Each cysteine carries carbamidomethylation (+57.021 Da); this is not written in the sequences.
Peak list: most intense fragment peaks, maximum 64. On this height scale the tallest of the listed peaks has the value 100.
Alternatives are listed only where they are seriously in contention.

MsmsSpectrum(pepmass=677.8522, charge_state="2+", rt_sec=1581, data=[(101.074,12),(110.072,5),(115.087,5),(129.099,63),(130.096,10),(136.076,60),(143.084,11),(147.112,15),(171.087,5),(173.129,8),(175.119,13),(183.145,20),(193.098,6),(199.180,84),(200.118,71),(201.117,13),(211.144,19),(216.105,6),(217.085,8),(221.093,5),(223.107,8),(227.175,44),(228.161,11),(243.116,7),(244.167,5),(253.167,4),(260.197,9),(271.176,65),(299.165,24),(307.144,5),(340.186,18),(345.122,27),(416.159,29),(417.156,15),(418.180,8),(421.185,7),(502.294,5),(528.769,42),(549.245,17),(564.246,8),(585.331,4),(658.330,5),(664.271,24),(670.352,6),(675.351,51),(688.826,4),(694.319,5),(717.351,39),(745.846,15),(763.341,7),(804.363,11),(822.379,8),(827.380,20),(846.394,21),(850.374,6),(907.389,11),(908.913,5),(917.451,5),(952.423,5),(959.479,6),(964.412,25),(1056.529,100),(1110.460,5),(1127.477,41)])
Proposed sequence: AAGVPIEPESQTR
Est. probability: 99%
PTMs: none | Molecular formula: C57H95N17O21 | Monoisotopic mass: 1353.6888 Da | Mass error: +0.7 ppm | Intensity explained: 18% | Backbone bonds with an ion: 5 of 12 | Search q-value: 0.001 | Observed mass: 1353.690 Da | Order taken from the database: A1-V4, P8-T12
Fragment matches: 115.09 is a2; 175.12 is y1; 528.77 is y9++; 717.35 is y6; 846.39 is y7; 959.48 is y8; 1056.53 is y9

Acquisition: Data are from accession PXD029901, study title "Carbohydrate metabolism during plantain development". Biological source: Musa AAB Group. Fruit pulp proteomes of two plantain banana cultivars were followed from bunch emergence to maturity to study starch and sugar synthesis and breakdown. Five plants per cultivar were sampled repeatedly, one fruit per plant, at successive weeks after bunch emergence (6 to 12 weeks analysed by proteomics), combined with metabolite quantification and flux modelling. Lyophilized fruit pulp; phenol extraction with ammonium acetate precipitation; 20 µg protein trypsin digested, C18 spin column cleanup; Ultimate 3000 UPLC with Q Exactive Orbitrap; label-free quantification in Progenesis with Mascot search. Recorded for this sample: material: fruit pulp; extract: phenol extraction, ammonium acetate precipitation, tryptic digest. Digestion enzyme: trypsin. The mass spectrometer used for acquisition was Q Exactive.